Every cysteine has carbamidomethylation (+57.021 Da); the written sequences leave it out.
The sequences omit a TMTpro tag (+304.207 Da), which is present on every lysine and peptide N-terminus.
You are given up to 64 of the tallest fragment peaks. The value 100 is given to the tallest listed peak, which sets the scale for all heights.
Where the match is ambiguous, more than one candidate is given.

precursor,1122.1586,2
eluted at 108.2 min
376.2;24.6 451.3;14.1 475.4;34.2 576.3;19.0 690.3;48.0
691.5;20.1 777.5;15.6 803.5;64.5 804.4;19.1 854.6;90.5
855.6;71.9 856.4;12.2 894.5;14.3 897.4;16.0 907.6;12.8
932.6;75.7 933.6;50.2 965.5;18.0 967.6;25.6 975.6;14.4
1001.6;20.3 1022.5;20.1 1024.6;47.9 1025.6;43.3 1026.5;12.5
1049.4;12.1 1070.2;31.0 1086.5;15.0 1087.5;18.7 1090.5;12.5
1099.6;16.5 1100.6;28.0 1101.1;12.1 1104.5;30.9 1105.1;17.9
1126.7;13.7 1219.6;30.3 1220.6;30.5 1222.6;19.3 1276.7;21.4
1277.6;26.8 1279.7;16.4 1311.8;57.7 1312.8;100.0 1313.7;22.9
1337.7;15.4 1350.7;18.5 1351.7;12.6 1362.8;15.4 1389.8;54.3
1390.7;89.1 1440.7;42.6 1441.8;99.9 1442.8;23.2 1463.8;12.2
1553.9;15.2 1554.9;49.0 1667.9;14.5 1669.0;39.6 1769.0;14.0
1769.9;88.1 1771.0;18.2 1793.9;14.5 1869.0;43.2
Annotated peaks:
ion	m/z
y8	854.6
y9 +L	967.6
y10 +G	1024.6
y12 +WT	1311.8
y13 +E	1440.7
y14 +I	1553.9
y14^2	777.5
y15 +N	1667.9
y16 +T	1769.0
b1 +A	376.2
b2 +V	475.4
b3 +T	576.3
b4 +N	690.3
b5 +I	803.5
b6 +E	932.6
b8 +WT	1219.6
b9 +G	1276.7
b10 +L	1389.8
b7-H2O	1100.6
b4 isotope	691.5
b5 isotope	804.4
b6 isotope	933.6
Best hit: AVTNIEWTGLPLATLLAR (confidence 0.99)
Modified residues: only the fixed ones; Elemental formula: C97[13C]7H172N24[15N]2O28; Calculated monoisotopic mass: 2242.3010 Da; Backbone bonds with an ion: 9 of 17; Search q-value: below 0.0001

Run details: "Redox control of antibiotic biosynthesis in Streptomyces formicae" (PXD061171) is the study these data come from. The biological source of the sample is Streptomyces formicae. The sample: material: whole-cell biomass; medium: SFM agar; time: 5 days growth. Cleavage enzyme: trypsin. The fragmentation method was CID, and the measurements were made on Orbitrap Eclipse. Fragments were measured at unit resolution, so match them within 0.5 m/z.